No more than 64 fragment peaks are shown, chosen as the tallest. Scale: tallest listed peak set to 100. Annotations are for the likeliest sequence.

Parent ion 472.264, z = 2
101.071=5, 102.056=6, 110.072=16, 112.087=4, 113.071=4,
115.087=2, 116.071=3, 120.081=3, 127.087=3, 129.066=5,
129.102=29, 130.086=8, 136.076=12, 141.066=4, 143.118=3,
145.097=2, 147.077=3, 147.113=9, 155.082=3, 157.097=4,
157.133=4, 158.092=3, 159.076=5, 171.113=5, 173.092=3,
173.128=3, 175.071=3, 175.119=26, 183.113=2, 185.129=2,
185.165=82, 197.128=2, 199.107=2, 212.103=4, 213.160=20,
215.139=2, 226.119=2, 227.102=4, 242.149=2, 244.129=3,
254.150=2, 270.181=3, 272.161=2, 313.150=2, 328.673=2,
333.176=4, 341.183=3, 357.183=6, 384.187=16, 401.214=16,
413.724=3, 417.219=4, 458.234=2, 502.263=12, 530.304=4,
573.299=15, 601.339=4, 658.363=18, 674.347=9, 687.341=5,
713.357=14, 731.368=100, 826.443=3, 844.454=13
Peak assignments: 175.12 y1, 401.21 y3, 502.26 y4, 573.30 y5, 674.35 y6, 731.37 y7, 844.45 y8, 213.16 b2, 270.18 b3, 158.09 y1-NH3, 384.19 y3-NH3, 328.67 y6-H2O++, 713.36 y7-H2O, 357.18 y7-H2O++, 826.44 y8-H2O, 413.72 y8-H2O++, 185.17 a2, 141.07 internal-GT-H2O, 143.12 internal-LG-CO, 145.10 internal-TA-CO, 155.08 internal-TA-H2O, 159.08 internal-GT, 171.11 internal-LG, 173.09 internal-TA, 199.11 internal-TP, 227.10 internal-PE, 254.15 internal-LGT-H2O, 272.16 internal-LGT, 102.06 Imm-E, 112.09 Imm-R-NH3
Peptide candidates:
#1 VLGTATPER: very high, 99%
Calculated monoisotopic mass: 942.5134 Da; Matched intensity: 68%; Backbone bonds with an ion: 7 of 8; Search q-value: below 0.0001; Protein match: Tripartite tricarboxylate transporter family receptor (L490_5090, A0ABR4RIC6)

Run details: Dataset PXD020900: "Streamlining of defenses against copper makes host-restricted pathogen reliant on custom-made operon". Source organism: Bordetella bronchiseptica. The sample: material: cells; medium: Stainer-Scholte medium. The proteins underwent trypsin digestion. Spectra were acquired on Q Exactive.